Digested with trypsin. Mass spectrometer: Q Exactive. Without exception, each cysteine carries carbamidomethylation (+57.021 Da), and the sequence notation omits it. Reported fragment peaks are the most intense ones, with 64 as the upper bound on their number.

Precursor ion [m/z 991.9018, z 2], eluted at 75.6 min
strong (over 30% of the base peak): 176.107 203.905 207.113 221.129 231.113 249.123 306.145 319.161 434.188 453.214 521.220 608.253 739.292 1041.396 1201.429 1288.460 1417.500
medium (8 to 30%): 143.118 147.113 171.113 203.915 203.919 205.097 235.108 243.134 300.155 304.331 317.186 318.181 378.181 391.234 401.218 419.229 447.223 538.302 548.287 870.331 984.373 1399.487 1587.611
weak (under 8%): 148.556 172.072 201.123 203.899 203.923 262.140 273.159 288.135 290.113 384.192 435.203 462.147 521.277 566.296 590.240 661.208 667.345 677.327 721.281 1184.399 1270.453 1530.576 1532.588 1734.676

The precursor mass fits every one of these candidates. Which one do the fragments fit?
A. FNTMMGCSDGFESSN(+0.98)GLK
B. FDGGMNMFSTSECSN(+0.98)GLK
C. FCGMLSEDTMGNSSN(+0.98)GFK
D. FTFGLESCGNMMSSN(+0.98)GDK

D; FTFGLESCGNMMSSN(+0.98)GDK. Ion matches (b and y): 1 for A, 1 for B, 2 for C and 19 for D.

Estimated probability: 0.99
Assignments: 143.12 is GL-CO internal; 147.11 is y(1); 171.11 is GL internal; 172.07 is GN internal; 205.10 is FG internal; 221.13 is a(2); 231.11 is b(2)-H2O; 243.13 is LE internal; 249.12 is b(2); 262.14 is y(2); 288.14 is TFG-H2O internal; 300.16 is GLE internal; 306.15 is TFG internal; 318.18 is FGL internal; 319.16 is y(3); 378.18 is b(3)-H2O; 419.23 is TFGL internal; 434.19 is y(4); 435.20 is b(4)-H2O; 447.22 is FGLE internal; 453.21 is b(4); 521.22 is y(5); 538.30 is a(5); 548.29 is b(5)-H2O; 566.30 is b(5); 590.24 is y(6)-H2O; 608.25 is y(6); 677.33 is b(6)-H2O; 721.28 is y(7)-H2O; 739.29 is y(7); 870.33 is y(8); 984.37 is y(9); 1041.40 is y(10); 1184.40 is y(11)-NH3; 1201.43 is y(11); 1270.45 is y(12)-H2O; 1288.46 is y(12); 1399.49 is y(13)-H2O; 1417.50 is y(13); 1530.58 is y(14); 1532.59 is b(14)-NH3; 1587.61 is y(15); 1734.68 is y(16)